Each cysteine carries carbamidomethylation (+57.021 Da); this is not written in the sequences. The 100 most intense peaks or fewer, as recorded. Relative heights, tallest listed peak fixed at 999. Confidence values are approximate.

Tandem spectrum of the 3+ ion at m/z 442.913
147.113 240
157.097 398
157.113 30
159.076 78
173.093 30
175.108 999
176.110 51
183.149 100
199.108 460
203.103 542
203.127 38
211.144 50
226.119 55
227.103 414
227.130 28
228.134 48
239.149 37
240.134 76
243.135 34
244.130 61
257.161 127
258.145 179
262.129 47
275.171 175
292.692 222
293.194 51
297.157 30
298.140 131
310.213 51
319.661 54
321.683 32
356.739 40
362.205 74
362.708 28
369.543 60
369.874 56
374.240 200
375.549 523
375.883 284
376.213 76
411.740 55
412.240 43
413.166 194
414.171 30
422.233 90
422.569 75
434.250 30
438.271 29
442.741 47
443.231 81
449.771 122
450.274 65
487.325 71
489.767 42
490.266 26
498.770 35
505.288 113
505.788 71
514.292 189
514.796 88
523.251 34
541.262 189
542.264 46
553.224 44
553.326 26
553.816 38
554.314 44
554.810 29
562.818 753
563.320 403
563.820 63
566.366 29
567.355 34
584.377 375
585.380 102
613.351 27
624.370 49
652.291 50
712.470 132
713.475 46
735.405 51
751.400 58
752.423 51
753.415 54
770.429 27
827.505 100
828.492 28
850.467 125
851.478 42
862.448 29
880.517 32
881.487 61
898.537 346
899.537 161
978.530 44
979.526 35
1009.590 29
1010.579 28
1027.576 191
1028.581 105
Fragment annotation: 147.113 -> y(1); 175.108 -> a(2); 176.110 -> a(2) iso1; 183.149 -> int. PI-CO; 199.108 -> int. TP; 203.103 -> b(2); 211.144 -> int. PI; 227.103 -> int. PE; 228.134 -> int. VQ; 244.130 -> int. DK; 257.161 -> y(2)-H2O; 258.145 -> y(2)-NH3; 275.171 -> y(2); 292.692 -> y(5)++; 293.194 -> y(5)++ iso1; 298.140 -> int. PEA; 310.213 -> int. PIV; 356.739 -> y(6)++; 374.240 -> y(3); 375.549 -> y(10)+++; 375.883 -> y(10)+++ iso1; 413.166 -> int. PEAD; 414.171 -> int. PEAD iso1; 438.271 -> int. PIVQ; 449.771 -> y(8)++; 450.274 -> y(8)++ iso1; 487.325 -> y(4); 505.288 -> y(9)-H2O++; 505.788 -> y(9)-H2O++ iso1; 514.292 -> y(9)++; 514.796 -> y(9)++ iso1; 541.262 -> int. PEADK; 542.264 -> int. PEADK iso1; 553.816 -> y(10)-H2O++; 554.314 -> y(10)-H2O++ iso1; 562.818 -> y(10)++; 563.320 -> y(10)++ iso1; 563.820 -> y(10)++ iso2; 567.355 -> y(5)-NH3; 584.377 -> y(5); 585.380 -> y(5) iso1; 712.470 -> y(6); 713.475 -> y(6) iso1; 827.505 -> y(7); 880.517 -> y(8)-H2O; 898.537 -> y(8); 899.537 -> y(8) iso1; 1027.576 -> y(9); 1028.581 -> y(9) iso1
Leading candidate: TTPEADKPIVQK
Confidence: high, 99%
Lower-ranked matches: none
Molecular formula: C58H99N15O20 | Monoisotopic mass: 1325.7191 Da | Explained intensity: 77% | Cleavages seen: 10 of 11 | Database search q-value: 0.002 | Source protein: Vitellogenin (RvY_01073-1, A0A1D1UL42) | Peptide ends: one end was not made by the enzyme

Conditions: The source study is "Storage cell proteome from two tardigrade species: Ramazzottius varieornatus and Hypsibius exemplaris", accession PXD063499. Organisms in this study: Ramazzottius varieornatus and Hypsibius exemplaris. Sample details: material: storage cells; treatment: starved 48 h. Digestion enzyme: trypsin. Acquired on Orbitrap Exploris 480 with HCD.